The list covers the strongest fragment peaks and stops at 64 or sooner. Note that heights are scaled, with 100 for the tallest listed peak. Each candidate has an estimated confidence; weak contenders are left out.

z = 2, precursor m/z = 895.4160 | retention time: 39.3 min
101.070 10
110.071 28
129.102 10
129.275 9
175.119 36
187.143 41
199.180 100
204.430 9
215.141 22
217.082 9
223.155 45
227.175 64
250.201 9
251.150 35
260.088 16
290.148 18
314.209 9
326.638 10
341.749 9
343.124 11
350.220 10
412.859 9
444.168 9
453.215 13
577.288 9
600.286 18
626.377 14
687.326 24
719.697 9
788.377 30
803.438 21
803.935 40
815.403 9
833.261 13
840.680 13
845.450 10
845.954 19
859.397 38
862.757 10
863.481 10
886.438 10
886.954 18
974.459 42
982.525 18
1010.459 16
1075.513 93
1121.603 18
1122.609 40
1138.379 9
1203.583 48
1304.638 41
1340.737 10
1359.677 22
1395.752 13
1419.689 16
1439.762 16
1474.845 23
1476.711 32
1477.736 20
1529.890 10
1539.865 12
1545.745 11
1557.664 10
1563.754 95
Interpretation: LLSGDTQTDATSFYDR (confidence 90%)
PTMs: none
Elemental formula: C76H116N20O30
Error: +0.5 ppm
Matched intensity: 22%
Bonds covered: 7 of 15
From protein: Glucosidase 2 subunit beta (PRKCSH, P14314)
Residues the ladder does not order: G4-D9, A10-S12
Identified fragments:
101.070 10 immonium Q
110.071 28 ?
129.102 10 ?
129.275 9 ?
175.119 36 y(1)
187.143 41 ?
199.180 100 a(2)
204.430 9 ?
215.141 22 ?
217.082 9 ?
223.155 45 ?
227.175 64 b(2)
250.201 9 ?
251.150 35 ?
260.088 16 SGD internal
290.148 18 y(2)
314.209 9 b(3)
326.638 10 ?
341.749 9 ?
343.124 11 ?
350.220 10 ?
412.859 9 ?
444.168 9 ?
453.215 13 y(3)
577.288 9 ?
600.286 18 y(4)
626.377 14 ?
687.326 24 ?
719.697 9 ?
788.377 30 ?
803.438 21 ?
803.935 40 ?
815.403 9 ?
833.261 13 ?
840.680 13 ?
845.450 10 ?
845.954 19 ?
859.397 38 y(7)
862.757 10 ?
863.481 10 ?
886.438 10 ?
886.954 18 ?
974.459 42 ?
982.525 18 ?
1010.459 16 ?
1075.513 93 ?
1121.603 18 ?
1122.609 40 ?
1138.379 9 ?
1203.583 48 ?
1304.638 41 ?
1340.737 10 ?
1359.677 22 ?
1395.752 13 ?
1419.689 16 ?
1439.762 16 ?
1474.845 23 ?
1476.711 32 ?
1477.736 20 ?
1529.890 10 ?
1539.865 12 ?
1545.745 11 ?
1557.664 10 ?
1563.754 95 ?

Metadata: Source species: Homo sapiens. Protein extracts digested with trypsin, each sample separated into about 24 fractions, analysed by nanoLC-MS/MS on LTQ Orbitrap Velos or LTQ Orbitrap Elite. Fragmentation was carried out by HCD.